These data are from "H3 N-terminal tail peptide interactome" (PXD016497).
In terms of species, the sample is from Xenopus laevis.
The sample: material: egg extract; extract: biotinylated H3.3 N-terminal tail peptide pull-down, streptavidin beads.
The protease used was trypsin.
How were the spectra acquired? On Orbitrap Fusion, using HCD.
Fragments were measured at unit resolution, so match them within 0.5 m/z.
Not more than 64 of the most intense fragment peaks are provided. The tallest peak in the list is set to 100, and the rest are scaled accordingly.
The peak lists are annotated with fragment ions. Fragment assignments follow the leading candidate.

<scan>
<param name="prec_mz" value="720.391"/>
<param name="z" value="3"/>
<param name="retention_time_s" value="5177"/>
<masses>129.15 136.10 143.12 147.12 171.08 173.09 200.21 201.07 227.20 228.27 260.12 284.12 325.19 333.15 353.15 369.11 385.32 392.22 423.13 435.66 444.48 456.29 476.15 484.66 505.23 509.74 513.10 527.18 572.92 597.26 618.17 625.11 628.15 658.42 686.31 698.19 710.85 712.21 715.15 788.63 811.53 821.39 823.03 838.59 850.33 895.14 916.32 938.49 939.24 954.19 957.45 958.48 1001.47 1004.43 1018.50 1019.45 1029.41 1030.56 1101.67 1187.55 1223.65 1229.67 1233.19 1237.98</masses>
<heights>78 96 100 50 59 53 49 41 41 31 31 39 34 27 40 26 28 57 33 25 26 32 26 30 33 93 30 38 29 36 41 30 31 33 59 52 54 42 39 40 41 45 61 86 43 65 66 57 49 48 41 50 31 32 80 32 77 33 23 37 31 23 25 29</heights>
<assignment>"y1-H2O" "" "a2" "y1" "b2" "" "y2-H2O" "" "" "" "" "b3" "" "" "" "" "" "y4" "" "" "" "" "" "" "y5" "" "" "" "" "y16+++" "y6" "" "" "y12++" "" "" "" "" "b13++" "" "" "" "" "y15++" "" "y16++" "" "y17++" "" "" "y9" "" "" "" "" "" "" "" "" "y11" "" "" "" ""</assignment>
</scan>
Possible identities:
  GILSISWSKDDPELLLSSAK (99%)
Formula: C97H159N23O32
Explained intensity: 32%
Cleavages seen: 12 of 19
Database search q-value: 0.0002
From protein: Protein transport protein Sec31A (sec31b.L, A0A8J1L4K5)
Residues: 261-280
Organism: Xenopus laevis
Residues the ladder does not order: G1-I2, S6-S8, P12-E13, S17-A19